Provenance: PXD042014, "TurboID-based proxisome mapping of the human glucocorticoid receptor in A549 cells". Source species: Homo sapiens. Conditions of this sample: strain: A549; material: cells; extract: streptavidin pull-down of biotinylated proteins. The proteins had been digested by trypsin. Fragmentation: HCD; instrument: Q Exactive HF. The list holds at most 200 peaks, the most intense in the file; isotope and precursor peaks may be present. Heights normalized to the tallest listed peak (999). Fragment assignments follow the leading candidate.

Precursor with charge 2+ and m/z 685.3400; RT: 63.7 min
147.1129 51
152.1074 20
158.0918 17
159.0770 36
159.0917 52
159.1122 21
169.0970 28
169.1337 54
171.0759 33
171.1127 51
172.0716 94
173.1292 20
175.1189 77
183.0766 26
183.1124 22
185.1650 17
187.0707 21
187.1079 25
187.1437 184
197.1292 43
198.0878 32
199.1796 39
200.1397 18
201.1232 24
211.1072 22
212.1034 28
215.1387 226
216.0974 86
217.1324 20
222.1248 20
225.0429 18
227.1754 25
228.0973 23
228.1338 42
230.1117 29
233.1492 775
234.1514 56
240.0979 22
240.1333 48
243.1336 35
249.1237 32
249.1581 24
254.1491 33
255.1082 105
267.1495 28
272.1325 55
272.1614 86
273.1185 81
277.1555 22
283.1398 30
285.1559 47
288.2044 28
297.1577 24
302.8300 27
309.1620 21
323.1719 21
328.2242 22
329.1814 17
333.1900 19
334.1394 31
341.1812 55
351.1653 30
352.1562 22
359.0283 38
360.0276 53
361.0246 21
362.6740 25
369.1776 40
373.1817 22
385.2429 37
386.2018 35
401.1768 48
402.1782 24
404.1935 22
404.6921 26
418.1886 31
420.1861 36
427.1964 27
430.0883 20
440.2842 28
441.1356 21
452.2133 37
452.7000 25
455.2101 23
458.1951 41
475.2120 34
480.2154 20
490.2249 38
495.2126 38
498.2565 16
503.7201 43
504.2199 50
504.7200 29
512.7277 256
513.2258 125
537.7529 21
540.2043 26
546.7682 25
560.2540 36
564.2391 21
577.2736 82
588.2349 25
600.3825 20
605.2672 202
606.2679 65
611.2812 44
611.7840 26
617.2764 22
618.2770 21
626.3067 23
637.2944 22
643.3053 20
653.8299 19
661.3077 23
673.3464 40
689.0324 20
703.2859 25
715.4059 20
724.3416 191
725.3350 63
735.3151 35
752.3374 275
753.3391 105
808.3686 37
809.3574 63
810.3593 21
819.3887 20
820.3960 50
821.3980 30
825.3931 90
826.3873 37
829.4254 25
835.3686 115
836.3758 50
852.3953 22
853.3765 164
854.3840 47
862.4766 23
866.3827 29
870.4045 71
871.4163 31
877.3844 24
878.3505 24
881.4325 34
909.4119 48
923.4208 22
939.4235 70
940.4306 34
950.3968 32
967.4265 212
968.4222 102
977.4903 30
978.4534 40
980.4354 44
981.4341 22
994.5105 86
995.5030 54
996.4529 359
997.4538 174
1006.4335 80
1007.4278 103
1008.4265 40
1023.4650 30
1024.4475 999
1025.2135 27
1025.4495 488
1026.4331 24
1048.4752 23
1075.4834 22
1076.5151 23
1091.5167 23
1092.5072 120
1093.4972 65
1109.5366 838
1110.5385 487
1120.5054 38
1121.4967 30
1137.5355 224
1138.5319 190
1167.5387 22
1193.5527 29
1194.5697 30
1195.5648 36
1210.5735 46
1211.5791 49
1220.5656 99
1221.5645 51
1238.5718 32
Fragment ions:
ion	m/z
b9	1024.4475
a10	1109.5366
y2	233.1492
b9 13C	1025.4495
a10 13C	1110.5385
a9	996.4529
b6	752.3374
b9++	512.7277
y2-H2O	215.1387
b10	1137.5355
b8	967.4265
b5	605.2672
a6	724.3416
b10 13C	1138.5319
a9 13C	997.4538
b7	853.3765
b9++ 13C	513.2258
b7-H2O	835.3686
b6 13C	753.3391
b2-NH3	255.1082
b9-NH3	1007.4278
b8 13C	968.4222
b11-H2O	1220.5656
int. NG	172.0716
a7	825.3931
int. TN	216.0974
int. GLT	272.1614
a5	577.2736
int. TNG	273.1185
b9-H2O	1006.4335
b5 13C	606.2679
y2 13C	234.1514
b2	272.1325
b11-H2O 13C	1221.5645
int. GL	171.1127
b7-H2O 13C	836.3758
b9-NH3++	504.2199
b3	401.1768
b7 13C	854.3840
int. NGL	285.1559
b11-NH3++	611.2812
b9-H2O++	503.7201
b4	458.1951
b9-NH3 13C	1008.4265
b10-NH3	1120.5054
y4-H2O	385.2429
b10-H2O++	560.2540
int. FTNG	420.1861
int. EG-CO	159.0770
b6-NH3	735.3151
int. TNGL	386.2018
b8-H2O++	475.2120
int. GLT-H2O	254.1491
b11	1238.5718
int. TN-H2O	198.0878
int. FT	249.1237
b8-NH3	950.3968
int. EGF	334.1394
b7-H2O++	418.1886
b9-NH3++ 13C	504.7200
b7++	427.1964
b11-NH3++ 13C	611.7840
b5-NH3	588.2349
b3 13C	402.1782
a3	373.1817
y3-H2O	328.2242
int. EG	187.0707
Possible sequences:
* DREGFFTNGLTL | almost certain, 99%
Modified residues: none
Elemental formula: C61H92N16O20
Precursor error: -1.4 ppm
Bonds covered: 10 of 11
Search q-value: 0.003
Source protein: Profilin-2 (PFN2, P35080)
Protein's organism: Homo sapiens
Specificity: one end was not made by the enzyme